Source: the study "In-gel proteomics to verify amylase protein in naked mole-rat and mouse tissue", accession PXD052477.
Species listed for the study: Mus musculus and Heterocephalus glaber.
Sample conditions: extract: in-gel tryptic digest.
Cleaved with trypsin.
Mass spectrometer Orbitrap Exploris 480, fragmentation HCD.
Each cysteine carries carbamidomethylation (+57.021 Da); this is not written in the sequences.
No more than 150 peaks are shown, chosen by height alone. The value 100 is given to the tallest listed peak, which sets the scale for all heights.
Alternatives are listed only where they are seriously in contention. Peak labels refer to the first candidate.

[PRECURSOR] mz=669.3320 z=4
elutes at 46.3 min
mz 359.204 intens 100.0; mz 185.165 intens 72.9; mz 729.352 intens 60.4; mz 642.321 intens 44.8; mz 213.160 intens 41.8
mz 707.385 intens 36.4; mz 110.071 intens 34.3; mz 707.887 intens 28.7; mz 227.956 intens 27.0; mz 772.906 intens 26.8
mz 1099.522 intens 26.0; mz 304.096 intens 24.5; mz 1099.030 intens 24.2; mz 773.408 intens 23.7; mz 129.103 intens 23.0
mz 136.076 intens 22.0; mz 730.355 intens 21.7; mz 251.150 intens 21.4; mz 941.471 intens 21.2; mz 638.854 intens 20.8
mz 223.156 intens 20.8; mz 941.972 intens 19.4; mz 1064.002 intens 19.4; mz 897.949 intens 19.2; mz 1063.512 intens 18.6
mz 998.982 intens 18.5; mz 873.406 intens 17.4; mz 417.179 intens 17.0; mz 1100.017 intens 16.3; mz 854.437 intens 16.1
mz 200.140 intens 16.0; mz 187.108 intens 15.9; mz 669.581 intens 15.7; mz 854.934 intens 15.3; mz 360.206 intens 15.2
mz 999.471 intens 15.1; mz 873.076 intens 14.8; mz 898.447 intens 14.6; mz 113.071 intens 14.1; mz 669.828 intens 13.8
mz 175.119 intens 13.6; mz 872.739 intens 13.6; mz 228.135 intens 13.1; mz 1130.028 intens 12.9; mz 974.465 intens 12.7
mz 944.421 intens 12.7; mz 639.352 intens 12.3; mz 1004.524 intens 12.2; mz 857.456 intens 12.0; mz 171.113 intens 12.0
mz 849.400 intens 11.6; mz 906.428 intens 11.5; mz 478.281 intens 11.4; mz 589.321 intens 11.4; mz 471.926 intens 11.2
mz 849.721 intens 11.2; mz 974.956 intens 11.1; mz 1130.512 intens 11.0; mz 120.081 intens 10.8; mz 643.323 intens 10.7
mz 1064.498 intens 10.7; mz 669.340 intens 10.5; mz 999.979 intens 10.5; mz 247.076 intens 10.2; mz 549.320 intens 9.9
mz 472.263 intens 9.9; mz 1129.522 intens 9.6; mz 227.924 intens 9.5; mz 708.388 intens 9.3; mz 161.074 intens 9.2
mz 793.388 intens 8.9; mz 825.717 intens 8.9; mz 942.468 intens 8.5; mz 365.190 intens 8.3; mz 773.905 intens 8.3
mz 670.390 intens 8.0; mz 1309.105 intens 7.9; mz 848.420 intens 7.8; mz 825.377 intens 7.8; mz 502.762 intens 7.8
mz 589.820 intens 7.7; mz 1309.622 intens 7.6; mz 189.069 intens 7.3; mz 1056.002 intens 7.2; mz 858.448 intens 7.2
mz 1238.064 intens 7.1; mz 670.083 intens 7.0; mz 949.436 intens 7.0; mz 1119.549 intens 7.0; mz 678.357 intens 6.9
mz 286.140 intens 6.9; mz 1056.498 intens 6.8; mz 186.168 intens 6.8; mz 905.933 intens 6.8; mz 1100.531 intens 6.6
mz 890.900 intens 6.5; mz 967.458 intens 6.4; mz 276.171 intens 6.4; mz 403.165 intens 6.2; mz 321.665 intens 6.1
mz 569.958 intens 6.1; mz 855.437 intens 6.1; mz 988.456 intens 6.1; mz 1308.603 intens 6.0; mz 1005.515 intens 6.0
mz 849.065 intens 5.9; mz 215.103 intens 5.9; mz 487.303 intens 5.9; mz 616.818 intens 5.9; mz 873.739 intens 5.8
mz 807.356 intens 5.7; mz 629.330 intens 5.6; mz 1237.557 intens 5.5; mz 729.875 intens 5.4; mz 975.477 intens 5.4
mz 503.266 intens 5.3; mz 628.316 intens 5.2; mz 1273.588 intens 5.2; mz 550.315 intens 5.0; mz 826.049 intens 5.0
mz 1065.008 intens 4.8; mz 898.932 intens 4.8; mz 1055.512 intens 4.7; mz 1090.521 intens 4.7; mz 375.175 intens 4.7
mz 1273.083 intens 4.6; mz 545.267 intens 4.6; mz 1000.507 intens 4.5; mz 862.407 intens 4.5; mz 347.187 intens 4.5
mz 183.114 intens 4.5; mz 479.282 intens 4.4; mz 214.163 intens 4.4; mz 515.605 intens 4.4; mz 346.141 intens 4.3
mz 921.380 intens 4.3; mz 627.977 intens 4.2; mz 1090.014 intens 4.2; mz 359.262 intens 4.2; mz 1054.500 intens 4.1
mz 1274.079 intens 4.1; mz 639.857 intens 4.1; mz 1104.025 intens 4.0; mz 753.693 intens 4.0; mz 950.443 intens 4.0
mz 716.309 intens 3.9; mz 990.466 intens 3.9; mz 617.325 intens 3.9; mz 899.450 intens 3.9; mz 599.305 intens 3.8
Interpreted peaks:
- immonium H, 110.07
- immonium Y, 136.08
- y1, 175.12
- a2, 223.16
- b2, 251.15
- b3-H2O, 347.19
- b3, 365.19
- y11^3, 471.93
- y11^3 isotope, 472.26
- b4, 478.28
- b4 isotope, 479.28
- y4, 487.30
- y12^3, 515.61
- b5, 549.32
- y13^3, 569.96
- y9^2, 589.32
- y9^2 isotope, 589.82
- y5-NH3, 599.31
- y15^3, 627.98
- y15^3 isotope, 628.32
- y10^2, 638.85
- y10^2 isotope, 639.35
- y10^2 2nd isotope, 639.86
- b6, 678.36
- y11^2, 707.39
- y11^2 isotope, 707.89
- y11^2 2nd isotope, 708.39
- y12^2, 772.91
- y12^2 isotope, 773.41
- y12^2 2nd isotope, 773.91
- b7, 793.39
- y13^2, 854.44
- y13^2 isotope, 854.93
- y13^2 2nd isotope, 855.44
- b8-H2O, 862.41
- y14^2, 897.95
- y14^2 isotope, 898.45
- y15^2, 941.47
- y15^2 isotope, 941.97
- y15^2 2nd isotope, 942.47
- b9-H2O, 949.44
- b9-H2O isotope, 950.44
- b9, 967.46
- y16-NH3^2, 990.47
- y16^2, 998.98
- y17-H2O^2, 1054.50
- y17^2, 1063.51
- y18-H2O^2, 1090.01
- y18-H2O^2 isotope, 1090.52
- y18^2, 1099.03
- y18^2 isotope, 1099.52
- y18^2 2nd isotope, 1100.02
- b10, 1130.51
Peptide matches:
  HLNLAEN(deam)SSYMHVYRELEQAIR, 0.99
Theoretical neutral mass: 2673.2969 Da
Precursor error: +0.7 ppm
Explained intensity: 37%
Bond coverage: 14 of 21
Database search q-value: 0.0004
Precursor neutral mass: 2673.299 Da
Order not shown by the fragments: H1-L2, Y14-E18, Q19-I21